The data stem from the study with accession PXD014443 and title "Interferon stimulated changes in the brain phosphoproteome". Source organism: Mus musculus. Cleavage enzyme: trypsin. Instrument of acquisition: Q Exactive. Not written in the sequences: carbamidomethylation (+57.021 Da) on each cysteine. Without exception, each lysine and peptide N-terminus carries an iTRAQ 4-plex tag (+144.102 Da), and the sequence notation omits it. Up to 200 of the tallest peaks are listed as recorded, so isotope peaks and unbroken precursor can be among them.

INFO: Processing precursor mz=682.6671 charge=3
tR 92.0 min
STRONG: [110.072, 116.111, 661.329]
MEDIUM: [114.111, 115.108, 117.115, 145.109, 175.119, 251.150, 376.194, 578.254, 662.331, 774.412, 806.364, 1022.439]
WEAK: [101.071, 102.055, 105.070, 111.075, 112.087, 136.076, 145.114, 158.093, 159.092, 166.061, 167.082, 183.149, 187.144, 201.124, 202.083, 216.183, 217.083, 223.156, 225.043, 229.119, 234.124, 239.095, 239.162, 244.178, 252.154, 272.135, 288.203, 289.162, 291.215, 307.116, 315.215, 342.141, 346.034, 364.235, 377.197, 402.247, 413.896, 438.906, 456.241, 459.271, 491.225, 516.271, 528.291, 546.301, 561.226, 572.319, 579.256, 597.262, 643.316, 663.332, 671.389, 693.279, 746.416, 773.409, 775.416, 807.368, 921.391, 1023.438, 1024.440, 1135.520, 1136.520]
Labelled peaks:
y1: 175.119
y2: 289.162
y3: 376.194
y4: 491.225
y5: 578.254
y6: 693.279
y7: 806.364
y8: 921.391
y9: 1022.439
y10: 1135.520
b1: 244.178
b2: 315.215
b3: 402.247
b4: 459.271
b5: 546.301
b6: 661.329
b7: 774.412
b8^2: 456.241
y1-NH3: 158.093
y2-NH3: 272.135
y5-NH3: 561.226
b5-H2O: 528.291
b6-H2O: 643.316
a1: 216.183
a7: 746.416
int. DL-CO: 201.124
int. SN: 202.083
int. TD: 217.083
int. LH-CO: 223.156
int. DL: 229.119
int. LH: 251.150
int. LHL: 364.235
imm(H): 110.072
imm(R-NH3): 112.087
intact tag: 145.109
reporter: 114.111
reporter: 115.108
reporter: 116.111
reporter: 117.115
imm(H) M+1: 111.075
int. LH M+1: 252.154
y3 M+1: 377.197
y5 M+1: 579.256
b6 M+1: 662.331
b6 M+2: 663.332
b7 M+1: 775.416
y7 M+1: 807.368
y9 M+1: 1023.438
y9 M+2: 1024.440
y10 M+1: 1136.520
Putative peptide: VASGSDLHLTDIDSDSNR (confidence 99%)
Formula: C80[13C]3H136N25[15N]O34 | Calculated mass: 2044.9783 Da | Mass error: +0.6 ppm | Share of listed intensity explained: 91% | Backbone bonds with an ion: 17 of 17 | Protein: Unconventional myosin-XVIIIa (Myo18a, Q9JMH9) | Residues: 70-87 | Species: Mus musculus | Neutral mass: 2044.979 Da